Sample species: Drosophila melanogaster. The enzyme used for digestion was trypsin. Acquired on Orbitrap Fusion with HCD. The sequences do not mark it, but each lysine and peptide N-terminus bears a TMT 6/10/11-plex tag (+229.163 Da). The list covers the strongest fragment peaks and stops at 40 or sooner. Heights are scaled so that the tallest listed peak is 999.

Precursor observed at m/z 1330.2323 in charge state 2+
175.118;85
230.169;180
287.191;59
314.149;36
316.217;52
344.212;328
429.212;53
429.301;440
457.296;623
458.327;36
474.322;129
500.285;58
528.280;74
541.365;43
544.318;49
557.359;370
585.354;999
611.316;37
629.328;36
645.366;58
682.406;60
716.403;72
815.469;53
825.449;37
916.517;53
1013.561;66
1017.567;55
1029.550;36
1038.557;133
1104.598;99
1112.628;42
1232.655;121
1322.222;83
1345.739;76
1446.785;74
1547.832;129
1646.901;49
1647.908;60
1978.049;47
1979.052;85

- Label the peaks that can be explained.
  y1 +R = 175.118, y5 = 544.318, y6 +T = 645.366, y7 +A = 716.403, y8 +V = 815.469, y9 +T = 916.517, y10 +T = 1017.567, y11 +S = 1104.598, y12 +Q = 1232.655, y13 +I = 1345.739, y14 +T = 1446.785, y15 +T = 1547.832, y16 +V = 1646.901, y19 +PSF = 1978.049, b1 +G = 287.191, b2 +G = 344.212, b3 +I = 457.296, b4 +Q = 585.354, b5 +P = 682.406, b8 +PSF = 1013.561, b9 +V = 1112.628, y20-NH3++ = 1029.550, a2 = 316.217, a3 = 429.301, a4 = 557.359, int PPSF = 429.212, int PPSFV = 528.280, int PPSFVT = 629.328, whole tag = 230.169, y16 M+1 = 1647.908, y19 M+1 = 1979.052

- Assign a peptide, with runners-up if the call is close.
  GGIQPPSFVTTIQSTTVATGQLAR - secure, 99%

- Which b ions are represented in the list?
  b1, b2, b3, b4, b5, b8 and b9.

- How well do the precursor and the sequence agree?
  Theoretical m/z 1330.2345; mass error -1.6 ppm.

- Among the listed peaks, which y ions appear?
  y1, y5, y6, y7, y8, y9, y10, y11, y12, y13, y14, y15, y16 and y19.

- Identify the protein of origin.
  Titin (sls, Q9I7U4), residues 4492 to 4515 (not unique: other genes encoding it, 1).